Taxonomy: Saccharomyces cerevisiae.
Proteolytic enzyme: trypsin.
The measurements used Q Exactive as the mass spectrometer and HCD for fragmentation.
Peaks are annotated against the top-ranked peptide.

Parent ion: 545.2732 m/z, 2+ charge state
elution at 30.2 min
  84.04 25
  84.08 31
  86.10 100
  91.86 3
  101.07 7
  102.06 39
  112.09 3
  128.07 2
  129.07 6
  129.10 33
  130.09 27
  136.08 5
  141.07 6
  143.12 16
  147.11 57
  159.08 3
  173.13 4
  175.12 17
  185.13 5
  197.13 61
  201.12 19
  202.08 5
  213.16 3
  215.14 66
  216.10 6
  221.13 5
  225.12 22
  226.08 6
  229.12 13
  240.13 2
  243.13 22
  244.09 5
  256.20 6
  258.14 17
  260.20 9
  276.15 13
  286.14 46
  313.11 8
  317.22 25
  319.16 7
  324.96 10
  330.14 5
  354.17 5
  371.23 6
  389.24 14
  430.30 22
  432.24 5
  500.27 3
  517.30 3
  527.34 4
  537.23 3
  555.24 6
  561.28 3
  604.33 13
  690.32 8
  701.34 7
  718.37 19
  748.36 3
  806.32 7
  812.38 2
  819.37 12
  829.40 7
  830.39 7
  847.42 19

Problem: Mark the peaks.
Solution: y(1) +K at 147.11; y(2) +E at 276.15; y(3) +L at 389.24; y(4) +Q at 517.30; y(5) +S at 604.33; y(6) +N at 718.37; y(7) +E at 847.42; b(2) +EL at 243.13; y(1)-H2O at 129.10; y(1)-NH3 at 130.09; y(2)-H2O at 258.14; y(3)-H2O at 371.23; y(4)-NH3 at 500.27; y(6)-NH3 at 701.34; y(7)-H2O at 829.40; y(7)-NH3 at 830.39; b(2)-H2O at 225.12; b(3)-H2O at 354.17; b(5)-H2O at 555.24; a(1) at 102.06; a(2) at 215.14; internal NS at 202.08; internal SQ at 216.10; internal EN-H2O at 226.08; internal EN at 244.09; internal NSQ at 330.14; immonium E-H2O at 84.04; immonium K-NH3 at 84.08; immonium L/I at 86.10; immonium Q at 101.07

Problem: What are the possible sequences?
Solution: ELENSQLEK (prob. 99%)

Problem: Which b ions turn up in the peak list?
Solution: b2.